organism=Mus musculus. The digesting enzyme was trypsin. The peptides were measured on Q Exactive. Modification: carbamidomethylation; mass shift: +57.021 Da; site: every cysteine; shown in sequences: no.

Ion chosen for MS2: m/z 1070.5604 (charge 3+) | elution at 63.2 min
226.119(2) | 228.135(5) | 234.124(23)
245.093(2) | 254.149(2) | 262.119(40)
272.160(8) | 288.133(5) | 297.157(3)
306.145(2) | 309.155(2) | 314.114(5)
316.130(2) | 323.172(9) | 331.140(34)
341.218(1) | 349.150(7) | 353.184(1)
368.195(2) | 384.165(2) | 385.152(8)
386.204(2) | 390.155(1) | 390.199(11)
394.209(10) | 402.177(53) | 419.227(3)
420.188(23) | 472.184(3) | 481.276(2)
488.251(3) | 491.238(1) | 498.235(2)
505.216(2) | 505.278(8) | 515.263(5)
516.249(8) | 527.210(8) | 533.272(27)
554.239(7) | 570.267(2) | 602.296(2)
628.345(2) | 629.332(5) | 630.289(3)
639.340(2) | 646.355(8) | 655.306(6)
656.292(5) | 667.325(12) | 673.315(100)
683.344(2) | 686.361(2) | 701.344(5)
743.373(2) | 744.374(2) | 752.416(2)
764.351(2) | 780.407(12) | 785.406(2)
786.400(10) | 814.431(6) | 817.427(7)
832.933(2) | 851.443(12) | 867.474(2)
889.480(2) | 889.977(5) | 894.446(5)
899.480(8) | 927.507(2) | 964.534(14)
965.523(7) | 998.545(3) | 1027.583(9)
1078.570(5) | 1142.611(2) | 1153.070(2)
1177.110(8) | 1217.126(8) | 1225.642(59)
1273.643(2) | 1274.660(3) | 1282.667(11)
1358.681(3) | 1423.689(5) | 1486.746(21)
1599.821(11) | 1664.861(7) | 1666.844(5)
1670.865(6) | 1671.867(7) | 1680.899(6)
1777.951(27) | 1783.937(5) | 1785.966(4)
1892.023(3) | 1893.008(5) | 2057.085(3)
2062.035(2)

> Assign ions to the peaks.
int PQ: 226.119
int IN: 228.135
a2: 234.124
b2-NH3: 245.093
int SAI-H2O: 254.149
b2: 262.119
int SAI: 272.160
int FSA-H2O: 288.133
int PQA: 297.157
int FSA: 306.145
int NPP: 309.155
int PPQ: 323.172
b3-H2O: 331.140
int IIN: 341.218
b3: 349.150
y3: 390.199
int PPQA: 394.209
b4-H2O: 402.177
int FSAI: 419.227
b4: 420.188
y4: 505.216
a5: 505.278
b5-H2O: 515.263
b5-NH3: 516.249
int PADNE: 527.210
b5: 533.272
int PPQAC: 554.239
int PQACI: 570.267
b6-H2O: 628.345
b6-NH3: 629.332
b6: 646.355
y6-H2O: 655.306
y6-NH3: 656.292
int PPQACI: 667.325
y6: 673.315
b7-NH3: 743.373
y7: 786.400
y8: 899.480
y9: 1027.583
y10: 1142.611
y22(2+): 1177.110
y23-NH3(2+): 1217.126
y23(2+): 1225.642
y24-H2O(2+): 1273.643
y24(2+): 1282.667
y12: 1358.681
y14: 1486.746
y15: 1599.821
y16: 1670.865
y16 M+1: 1671.867
y17: 1783.937
y19: 2057.085

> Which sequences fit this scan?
{"NFSAIINPPQACILAIGASEDKLIPADNEK": "99%"}

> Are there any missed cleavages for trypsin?
The sequence shows 1: after K22.

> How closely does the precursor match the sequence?
With a calculated m/z of 1070.5552, the error comes to +4.8 ppm.

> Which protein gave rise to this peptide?
Dihydrolipoyllysine-residue acetyltransferase component of pyruvate dehydrogenase complex, mitochondrial (Dlat, Q8BMF4), residues 570 to 599.